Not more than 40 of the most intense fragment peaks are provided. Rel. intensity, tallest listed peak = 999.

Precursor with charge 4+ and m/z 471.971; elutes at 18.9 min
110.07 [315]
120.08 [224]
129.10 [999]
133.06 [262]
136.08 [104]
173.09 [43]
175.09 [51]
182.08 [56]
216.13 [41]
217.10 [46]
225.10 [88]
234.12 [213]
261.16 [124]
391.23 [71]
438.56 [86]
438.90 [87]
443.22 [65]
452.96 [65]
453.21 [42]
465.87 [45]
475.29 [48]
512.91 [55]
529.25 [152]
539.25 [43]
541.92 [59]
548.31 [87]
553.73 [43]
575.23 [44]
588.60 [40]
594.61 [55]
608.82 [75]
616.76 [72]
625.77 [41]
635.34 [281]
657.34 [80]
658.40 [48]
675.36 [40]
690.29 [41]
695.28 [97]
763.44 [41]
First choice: NFSHGTHEYHAETIKN
Confidence: high
PTMs: none; Formula: C82H117N25O27; Explained intensity: 32%; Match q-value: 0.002; Organism: Homo sapiens; Order taken from the database: N1-F2, H4-H10, A11-E12, T13-I14
Annotation:
133.06 → y1
261.16 → y2
475.29 → y4
675.36 → y6
512.91 → y13(3+)
541.92 → y14(3+)
234.12 → a2
110.07 → immonium H
120.08 → immonium F
136.08 → immonium Y

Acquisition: The study covers Escherichia coli and Homo sapiens. The peptides were not produced by a protease digestion step. Note that the data were acquired on Orbitrap Exploris 480 with HCD fragmentation.